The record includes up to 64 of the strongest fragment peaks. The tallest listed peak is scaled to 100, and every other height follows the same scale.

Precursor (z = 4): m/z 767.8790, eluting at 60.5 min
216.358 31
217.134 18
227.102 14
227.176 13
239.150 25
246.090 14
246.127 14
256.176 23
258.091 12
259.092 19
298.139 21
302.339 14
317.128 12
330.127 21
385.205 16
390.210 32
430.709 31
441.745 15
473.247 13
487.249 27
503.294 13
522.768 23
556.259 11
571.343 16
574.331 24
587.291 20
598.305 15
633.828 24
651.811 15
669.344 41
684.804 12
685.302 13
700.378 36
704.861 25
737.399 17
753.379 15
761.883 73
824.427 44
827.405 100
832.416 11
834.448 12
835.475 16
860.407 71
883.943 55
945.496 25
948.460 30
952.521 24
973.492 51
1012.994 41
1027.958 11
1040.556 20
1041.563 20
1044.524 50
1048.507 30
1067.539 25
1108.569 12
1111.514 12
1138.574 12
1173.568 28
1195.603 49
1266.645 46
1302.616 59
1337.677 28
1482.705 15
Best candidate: VRPFAEC[+57.0215]LAEEIMNAAAGADKSYAISQR
Confidence in the match: 99%
Mods: carbamidomethylation on C7; Molecular formula: C131H210N38O43S2; Calculated mass: 3067.4855 Da; Mass error: +0.4 ppm; Explained intensity: 80%; Cleavages seen: 22 of 27; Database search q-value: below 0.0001; Taxon: Giardia duodenalis; Order not shown by the fragments: V1-R2, P3-A5, S26-R28
Ion assignments:
216.358 31 n/a
217.134 18 n/a
227.102 14 n/a
227.176 13 n/a
239.150 25 b2-NH3
246.090 14 internal MN
246.127 14 n/a
256.176 23 b2
258.091 12 n/a
259.092 19 internal EE
298.139 21 n/a
302.339 14 n/a
317.128 12 internal MNA
330.127 21 internal AEE
385.205 16 n/a
390.210 32 y3
430.709 31 b7 2+
441.745 15 n/a
473.247 13 n/a
487.249 27 b8 2+
503.294 13 y4
522.768 23 b9 2+
556.259 11 n/a
571.343 16 b5
574.331 24 y5
587.291 20 b10 2+
598.305 15 y11 2+
633.828 24 y12 2+
651.811 15 b11 2+
669.344 41 y13 2+
684.804 12 n/a
685.302 13 n/a
700.378 36 b6
704.861 25 y14 2+
737.399 17 y6
753.379 15 y15-NH3 2+
761.883 73 y15 2+
824.427 44 y7
827.405 100 y16 2+
832.416 11 a7
834.448 12 n/a
835.475 16 n/a
860.407 71 b7
883.943 55 y17 2+
945.496 25 a8
948.460 30 y18 2+
952.521 24 y8
973.492 51 b8
1012.994 41 y19 2+
1027.958 11 n/a
1040.556 20 n/a
1041.563 20 n/a
1044.524 50 b9
1048.507 30 y20 2+
1067.539 25 y9
1108.569 12 n/a
1111.514 12 n/a
1138.574 12 y10
1173.568 28 b10
1195.603 49 y11
1266.645 46 y12
1302.616 59 b11
1337.677 28 y13
1482.705 15 n/a

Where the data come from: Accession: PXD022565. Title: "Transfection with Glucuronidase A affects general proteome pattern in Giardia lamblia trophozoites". Organism: Giardia duodenalis assemblage B. Experimental condition: strain: WBC6; material: trophozoites; genotype: wild type (untransfected); medium: modified TYI-S-33. Digestion: trypsin. Acquisition: HCD on Q Exactive HF.